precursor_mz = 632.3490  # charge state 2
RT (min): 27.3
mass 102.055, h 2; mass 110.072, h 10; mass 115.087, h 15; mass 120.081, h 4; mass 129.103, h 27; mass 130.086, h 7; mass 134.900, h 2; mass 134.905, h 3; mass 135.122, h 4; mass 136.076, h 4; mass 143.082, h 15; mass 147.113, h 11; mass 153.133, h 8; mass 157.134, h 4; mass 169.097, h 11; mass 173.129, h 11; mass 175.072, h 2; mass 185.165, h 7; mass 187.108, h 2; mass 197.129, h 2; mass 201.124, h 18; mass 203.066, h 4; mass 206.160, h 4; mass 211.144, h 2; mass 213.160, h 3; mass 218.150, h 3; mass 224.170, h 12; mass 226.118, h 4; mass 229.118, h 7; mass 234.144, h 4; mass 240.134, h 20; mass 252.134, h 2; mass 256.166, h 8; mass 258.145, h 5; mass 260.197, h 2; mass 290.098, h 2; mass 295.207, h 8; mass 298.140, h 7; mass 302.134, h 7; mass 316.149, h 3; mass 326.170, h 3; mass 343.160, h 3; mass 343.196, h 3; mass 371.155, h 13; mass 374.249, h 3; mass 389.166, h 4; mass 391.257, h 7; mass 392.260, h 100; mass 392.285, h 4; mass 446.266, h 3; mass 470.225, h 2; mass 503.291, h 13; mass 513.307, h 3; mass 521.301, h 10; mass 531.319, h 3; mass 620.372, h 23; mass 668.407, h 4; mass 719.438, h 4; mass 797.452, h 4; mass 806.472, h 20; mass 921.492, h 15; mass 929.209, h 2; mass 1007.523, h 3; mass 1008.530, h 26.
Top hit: AAISDSVVEPAAK(+6), very high, 99%
PTMs: a heavy SILAC label on K13
Formula: C48[13C]6H92N14O20
Monoisotopic mass: 1262.6814 Da
Precursor mass error: +1.6 ppm
Intensity explained: 71%
Cleavages seen: 11 of 12
Precursor neutral mass: 1262.683 Da
Annotated peaks: 102.055 is immonium E, 115.087 is a2, 135.122 is y1-H2O, 143.082 is b2, 153.133 is y1, 169.097 is int. PA, 173.129 is int. IS-CO, 175.072 is int. SD-CO, 187.108 is int. SV, 201.124 is int. IS, 203.066 is int. SD, 206.160 is y2-H2O, 224.170 is y2, 229.118 is int. VE, 240.134 is int. PAA, 256.166 is b3, 290.098 is int. SDS, 295.207 is y3, 298.140 is int. EPA, 302.134 is int. DSV, 316.149 is int. ISD, 326.170 is int. VEP, 343.196 is b4, 374.249 is y4-H2O, 389.166 is int. SDSV, 392.260 is y4, 503.291 is y5-H2O, 521.301 is y5, 620.372 is y6, 719.438 is y7, 806.472 is y8, 921.492 is y9, 1008.530 is y10

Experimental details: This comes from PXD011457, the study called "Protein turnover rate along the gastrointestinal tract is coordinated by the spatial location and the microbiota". Biological source: Mus musculus. Conditions of this sample: treatment: germ-free. Digestion protease: trypsin. Precursor fragmentation: HCD.